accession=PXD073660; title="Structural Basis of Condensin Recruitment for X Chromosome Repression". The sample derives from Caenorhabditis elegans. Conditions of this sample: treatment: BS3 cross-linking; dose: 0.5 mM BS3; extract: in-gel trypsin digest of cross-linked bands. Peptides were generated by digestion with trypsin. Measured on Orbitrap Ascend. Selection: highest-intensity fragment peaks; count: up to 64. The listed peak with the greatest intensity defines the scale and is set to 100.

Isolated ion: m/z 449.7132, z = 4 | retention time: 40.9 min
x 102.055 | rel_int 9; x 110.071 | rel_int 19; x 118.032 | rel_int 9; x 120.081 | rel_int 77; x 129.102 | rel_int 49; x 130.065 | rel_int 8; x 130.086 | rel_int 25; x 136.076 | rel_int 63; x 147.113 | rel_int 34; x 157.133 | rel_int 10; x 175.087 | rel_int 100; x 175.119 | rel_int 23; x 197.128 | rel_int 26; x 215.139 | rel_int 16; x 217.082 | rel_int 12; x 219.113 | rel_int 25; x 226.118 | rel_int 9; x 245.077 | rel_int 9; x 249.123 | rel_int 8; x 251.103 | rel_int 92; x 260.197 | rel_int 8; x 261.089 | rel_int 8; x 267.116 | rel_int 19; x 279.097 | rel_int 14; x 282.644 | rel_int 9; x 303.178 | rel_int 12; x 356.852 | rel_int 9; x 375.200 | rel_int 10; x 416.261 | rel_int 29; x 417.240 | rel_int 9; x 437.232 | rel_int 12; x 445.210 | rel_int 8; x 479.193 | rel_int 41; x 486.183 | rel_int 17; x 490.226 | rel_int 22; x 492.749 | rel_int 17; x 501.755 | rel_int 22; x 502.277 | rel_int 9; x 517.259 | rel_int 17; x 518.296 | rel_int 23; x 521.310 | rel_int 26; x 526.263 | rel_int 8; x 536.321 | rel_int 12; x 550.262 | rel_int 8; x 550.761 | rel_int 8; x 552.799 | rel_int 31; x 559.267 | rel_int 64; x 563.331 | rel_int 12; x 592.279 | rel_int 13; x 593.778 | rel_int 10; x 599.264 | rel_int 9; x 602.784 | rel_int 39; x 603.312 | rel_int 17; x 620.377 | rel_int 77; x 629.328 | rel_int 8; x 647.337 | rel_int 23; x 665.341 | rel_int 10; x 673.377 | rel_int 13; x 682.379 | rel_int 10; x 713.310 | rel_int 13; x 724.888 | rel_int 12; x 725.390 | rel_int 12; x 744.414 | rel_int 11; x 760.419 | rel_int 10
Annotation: y1 +K (147.113), y4 +FNK (536.321), y5 +H (673.377), y6 +A (744.414), y7++ +E (437.232), y8++ +E (501.755), y9++ +D (559.267), y10++ +S (602.784), y13+++ +EW[Oxidation]L (550.262), b3 +FEW[Oxidation] (479.193), b4 +L (592.279), y1-H2O (129.102), y1-NH3 (130.086), y8-H2O++ (492.749), y9-NH3++ (550.761), y10-H2O++ (593.778), a2 (249.123), prec-H2O++++ (445.210), imm(E) (102.055), imm(H) (110.071), imm(F) (120.081)
Sequence: FEW[Oxidation]LSDEEAHFNKK, probability 0.70
Precursor neutral mass: 1794.824 Da